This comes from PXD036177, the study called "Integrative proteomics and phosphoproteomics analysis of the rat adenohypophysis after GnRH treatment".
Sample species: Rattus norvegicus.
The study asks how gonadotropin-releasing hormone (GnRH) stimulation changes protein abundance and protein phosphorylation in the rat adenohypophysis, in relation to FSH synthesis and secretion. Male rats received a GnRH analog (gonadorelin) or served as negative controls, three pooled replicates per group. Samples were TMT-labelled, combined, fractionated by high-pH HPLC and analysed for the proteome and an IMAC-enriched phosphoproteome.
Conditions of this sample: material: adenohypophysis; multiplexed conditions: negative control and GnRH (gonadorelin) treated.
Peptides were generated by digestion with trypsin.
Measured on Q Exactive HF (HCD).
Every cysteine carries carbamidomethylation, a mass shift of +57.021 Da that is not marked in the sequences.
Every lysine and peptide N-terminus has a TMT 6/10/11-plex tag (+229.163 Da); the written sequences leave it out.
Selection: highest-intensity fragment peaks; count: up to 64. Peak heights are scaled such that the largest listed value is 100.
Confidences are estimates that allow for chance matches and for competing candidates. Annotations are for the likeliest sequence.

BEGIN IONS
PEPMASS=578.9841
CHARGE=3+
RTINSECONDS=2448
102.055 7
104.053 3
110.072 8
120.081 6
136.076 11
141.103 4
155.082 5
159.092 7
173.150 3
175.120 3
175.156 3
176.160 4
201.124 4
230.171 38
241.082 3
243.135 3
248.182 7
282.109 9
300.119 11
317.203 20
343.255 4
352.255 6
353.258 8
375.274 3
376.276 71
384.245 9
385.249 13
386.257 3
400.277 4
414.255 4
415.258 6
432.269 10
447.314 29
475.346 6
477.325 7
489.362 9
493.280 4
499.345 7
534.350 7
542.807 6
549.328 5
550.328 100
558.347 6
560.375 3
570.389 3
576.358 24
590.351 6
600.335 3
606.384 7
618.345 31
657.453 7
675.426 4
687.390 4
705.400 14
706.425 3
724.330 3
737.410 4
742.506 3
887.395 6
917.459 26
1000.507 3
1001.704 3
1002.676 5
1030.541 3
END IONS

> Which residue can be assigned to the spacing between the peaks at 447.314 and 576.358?
The gap equals 129.044 and corresponds to glutamate (E), which has a residue mass of 129.043.

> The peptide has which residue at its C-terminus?
Lysine, i.e. K.

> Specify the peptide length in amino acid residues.
A total of 11 residues.

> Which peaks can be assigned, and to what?
376.276 [y1], 447.314 [y2], 576.358 [y3], 705.400 [y4], 432.269 [b2], 618.345 [b3], 917.459 [b6], 1030.541 [b7], 558.347 [y3-H2O], 687.390 [y4-H2O], 414.255 [b2-H2O], 600.335 [b3-H2O], 590.351 [a3], 282.109 [internal PSD-H2O], 300.119 [internal PSD], 102.055 [immonium E], 159.092 [immonium W], 230.171 [tag ion]

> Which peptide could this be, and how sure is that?
TTWPSDLEEAK
Match probability: 99%